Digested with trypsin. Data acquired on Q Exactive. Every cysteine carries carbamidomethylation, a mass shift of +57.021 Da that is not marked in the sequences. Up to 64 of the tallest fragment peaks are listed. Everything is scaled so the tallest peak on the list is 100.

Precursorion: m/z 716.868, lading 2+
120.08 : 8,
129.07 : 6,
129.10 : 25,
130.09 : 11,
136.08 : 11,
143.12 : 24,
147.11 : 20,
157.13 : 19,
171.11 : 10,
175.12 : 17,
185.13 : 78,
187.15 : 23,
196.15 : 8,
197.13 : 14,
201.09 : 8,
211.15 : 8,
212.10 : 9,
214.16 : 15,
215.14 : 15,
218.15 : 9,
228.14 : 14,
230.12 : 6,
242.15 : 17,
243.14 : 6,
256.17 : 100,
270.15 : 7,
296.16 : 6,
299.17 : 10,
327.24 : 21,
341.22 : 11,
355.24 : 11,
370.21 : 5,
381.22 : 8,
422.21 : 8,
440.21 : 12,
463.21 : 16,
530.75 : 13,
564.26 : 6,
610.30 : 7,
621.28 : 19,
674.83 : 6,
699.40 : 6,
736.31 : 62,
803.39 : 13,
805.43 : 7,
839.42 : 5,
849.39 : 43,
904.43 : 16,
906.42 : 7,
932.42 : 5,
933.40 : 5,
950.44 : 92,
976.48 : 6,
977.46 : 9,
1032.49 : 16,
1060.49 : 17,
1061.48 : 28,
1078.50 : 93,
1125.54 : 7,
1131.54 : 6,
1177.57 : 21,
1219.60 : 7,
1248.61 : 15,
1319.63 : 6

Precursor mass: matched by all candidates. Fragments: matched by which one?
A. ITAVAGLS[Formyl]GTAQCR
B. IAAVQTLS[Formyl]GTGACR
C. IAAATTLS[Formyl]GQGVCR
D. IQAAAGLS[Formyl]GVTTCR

Candidate B.

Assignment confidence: probable, 90%
Labelled peaks:
175.12: y1
463.21: y4
564.26: y5
621.28: y6
736.31: y7
849.39: y8
950.44: y9
1078.50: y10
1177.57: y11
1248.61: y12
185.13: b2
256.17: b3
355.24: b4
1060.49: y10-H2O
1061.48: y10-NH3
530.75: y10-H2O²⁺
157.13: a2
327.24: a4
129.07: int(GA)
143.12: int(AV-CO)
171.11: int(AV)
187.15: int(TL-CO)
197.13: int(TL-H2O)
212.10: int(QT-H2O)
215.14: int(TL)
228.14: int(VQ)
230.12: int(QT)
242.15: int(AAV)
299.17: int(AVQ)
370.21: int(AAVQ)